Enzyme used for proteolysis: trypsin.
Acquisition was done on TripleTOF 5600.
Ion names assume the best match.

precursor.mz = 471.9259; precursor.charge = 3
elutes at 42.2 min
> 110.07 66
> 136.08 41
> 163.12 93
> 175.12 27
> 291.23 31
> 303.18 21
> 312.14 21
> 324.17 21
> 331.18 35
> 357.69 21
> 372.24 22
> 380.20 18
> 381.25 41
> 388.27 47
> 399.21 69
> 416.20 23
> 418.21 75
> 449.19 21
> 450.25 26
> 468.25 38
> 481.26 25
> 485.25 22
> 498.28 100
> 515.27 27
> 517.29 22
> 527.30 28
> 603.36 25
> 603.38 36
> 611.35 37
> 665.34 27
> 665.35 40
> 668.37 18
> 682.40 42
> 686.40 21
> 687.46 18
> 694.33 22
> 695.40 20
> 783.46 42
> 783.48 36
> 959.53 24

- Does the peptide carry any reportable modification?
  Yes; an iTRAQ 4-plex tag on the N-terminus.

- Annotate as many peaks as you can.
  175.12 (y1) | 399.21 (y3) | 498.28 (y4) | 611.35 (y5) | 682.40 (y6) | 450.25 (b3-H2O) | 357.69 (b5-H2O(2+)) | 324.17 (internal VSH) | 110.07 (immonium H) | 136.08 (immonium Y)

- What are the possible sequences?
  (itraq4)-VHSYTAIVSHR
Match confidence: 99%